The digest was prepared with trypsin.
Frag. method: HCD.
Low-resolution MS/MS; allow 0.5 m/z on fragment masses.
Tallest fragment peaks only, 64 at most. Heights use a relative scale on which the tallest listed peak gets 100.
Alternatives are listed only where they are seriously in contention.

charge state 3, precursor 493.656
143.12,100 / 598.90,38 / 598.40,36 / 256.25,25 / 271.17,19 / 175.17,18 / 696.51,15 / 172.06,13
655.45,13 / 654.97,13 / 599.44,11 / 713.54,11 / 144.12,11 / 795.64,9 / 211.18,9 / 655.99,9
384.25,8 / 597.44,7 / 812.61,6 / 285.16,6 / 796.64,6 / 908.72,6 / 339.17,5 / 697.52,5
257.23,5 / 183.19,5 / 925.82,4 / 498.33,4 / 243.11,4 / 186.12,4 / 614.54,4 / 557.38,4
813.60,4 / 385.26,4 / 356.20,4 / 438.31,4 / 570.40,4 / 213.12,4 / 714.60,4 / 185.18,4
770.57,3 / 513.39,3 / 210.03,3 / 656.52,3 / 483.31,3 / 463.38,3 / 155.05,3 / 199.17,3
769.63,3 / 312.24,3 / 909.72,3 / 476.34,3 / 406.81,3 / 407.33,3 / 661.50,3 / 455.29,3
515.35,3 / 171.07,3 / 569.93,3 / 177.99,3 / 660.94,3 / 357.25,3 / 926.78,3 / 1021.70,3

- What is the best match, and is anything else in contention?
  (+57.02)-LLGNVLVVVLARR, probable, 90%

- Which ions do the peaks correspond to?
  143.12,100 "a1" / 598.90,38 "unassigned" / 598.40,36 "y11^2+" / 256.25,25 "a2" / 271.17,19 "unassigned" / 175.17,18 "y1" / 696.51,15 "y6-NH3" / 172.06,13 "unassigned"
655.45,13 "unassigned" / 654.97,13 "y12^2+" / 599.44,11 "unassigned" / 713.54,11 "y6" / 144.12,11 "unassigned" / 795.64,9 "y7-NH3" / 211.18,9 "unassigned" / 655.99,9 "unassigned"
384.25,8 "unassigned" / 597.44,7 "y5-NH3" / 812.61,6 "y7" / 285.16,6 "unassigned" / 796.64,6 "y7-NH3 isotope" / 908.72,6 "unassigned" / 339.17,5 "unassigned" / 697.52,5 "y6-NH3 isotope"
257.23,5 "unassigned" / 183.19,5 "unassigned" / 925.82,4 "y8" / 498.33,4 "unassigned" / 243.11,4 "unassigned" / 186.12,4 "unassigned" / 614.54,4 "y5" / 557.38,4 "unassigned"
813.60,4 "y7 isotope" / 385.26,4 "unassigned" / 356.20,4 "unassigned" / 438.31,4 "b4-NH3" / 570.40,4 "unassigned" / 213.12,4 "unassigned" / 714.60,4 "y6 isotope" / 185.18,4 "unassigned"
770.57,3 "unassigned" / 513.39,3 "unassigned" / 210.03,3 "unassigned" / 656.52,3 "unassigned" / 483.31,3 "unassigned" / 463.38,3 "y8^2+" / 155.05,3 "unassigned" / 199.17,3 "unassigned"
769.63,3 "unassigned" / 312.24,3 "unassigned" / 909.72,3 "unassigned" / 476.34,3 "unassigned" / 406.81,3 "y7^2+" / 407.33,3 "unassigned" / 661.50,3 "unassigned" / 455.29,3 "b4"
515.35,3 "y4" / 171.07,3 "b1" / 569.93,3 "y10^2+" / 177.99,3 "unassigned" / 660.94,3 "unassigned" / 357.25,3 "unassigned" / 926.78,3 "y8 isotope" / 1021.70,3 "unassigned"

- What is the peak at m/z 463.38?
  m/z 463.38 corresponds to y8^2+, i.e. the last 8 residues (LVVVLARR), charge 2+.

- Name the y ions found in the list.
  y1, y4, y5, y6, y7, y8, y10, y11 and y12.

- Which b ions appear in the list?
  b1 and b4.

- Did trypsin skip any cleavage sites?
  Yes, 1: after R12.